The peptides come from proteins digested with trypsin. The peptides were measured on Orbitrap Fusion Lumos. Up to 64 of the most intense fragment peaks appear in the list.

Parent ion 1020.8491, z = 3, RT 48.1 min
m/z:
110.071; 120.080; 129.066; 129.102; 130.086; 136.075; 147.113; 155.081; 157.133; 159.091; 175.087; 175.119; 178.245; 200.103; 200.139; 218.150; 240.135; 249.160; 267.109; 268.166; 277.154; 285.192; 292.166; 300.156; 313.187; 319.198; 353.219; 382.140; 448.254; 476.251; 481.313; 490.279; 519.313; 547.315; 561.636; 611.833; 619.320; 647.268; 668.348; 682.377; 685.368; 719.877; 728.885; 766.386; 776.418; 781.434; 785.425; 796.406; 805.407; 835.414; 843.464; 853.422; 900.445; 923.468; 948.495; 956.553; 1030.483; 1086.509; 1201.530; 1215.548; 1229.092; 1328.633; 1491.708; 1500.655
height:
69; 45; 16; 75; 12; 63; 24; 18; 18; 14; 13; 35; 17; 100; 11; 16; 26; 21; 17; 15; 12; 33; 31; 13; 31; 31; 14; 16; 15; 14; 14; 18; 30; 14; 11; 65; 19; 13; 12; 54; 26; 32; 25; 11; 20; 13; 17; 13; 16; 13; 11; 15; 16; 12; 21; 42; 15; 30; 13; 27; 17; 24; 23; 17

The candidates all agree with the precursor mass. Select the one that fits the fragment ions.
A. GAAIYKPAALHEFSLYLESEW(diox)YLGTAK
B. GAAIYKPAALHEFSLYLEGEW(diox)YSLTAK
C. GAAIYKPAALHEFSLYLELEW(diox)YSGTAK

Answer: B
Matched b and y ions by option: 19 for A, 22 for B and 19 for C.

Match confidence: 0.90
Peaks accounted for: y1 = 147.113, y2 = 218.150, y3 = 319.198, y5 = 519.313, y6 = 682.377, y7 = 900.445, y9 = 1086.509, y10 = 1215.548, y11 = 1328.633, y12 = 1491.708, y21^2 = 1229.092, b2 = 129.066, b3 = 200.103, b4 = 313.187, b5 = 476.251, b9 = 843.464, b10 = 956.553, b11^2 = 547.315, b12^2 = 611.833, b13^2 = 685.368, b14^2 = 728.885, b15^2 = 785.425, y1-18 = 129.102, y1-17 = 130.086, y2-18 = 200.139, b14-18^2 = 719.877, b15-18^2 = 776.418, a4 = 285.192, a5 = 448.254, internal-PAA = 240.135, internal-IY-28 = 249.160, internal-HE = 267.109, internal-IY = 277.154, internal-YK = 292.166, internal-LEG = 300.156, internal-PAAL = 353.219, internal-W(diox)Y = 382.140, internal-PAALH = 490.279, internal-PAALHE = 619.320, immonium H = 110.071, immonium F = 120.080, immonium Y = 136.075, immonium W = 159.091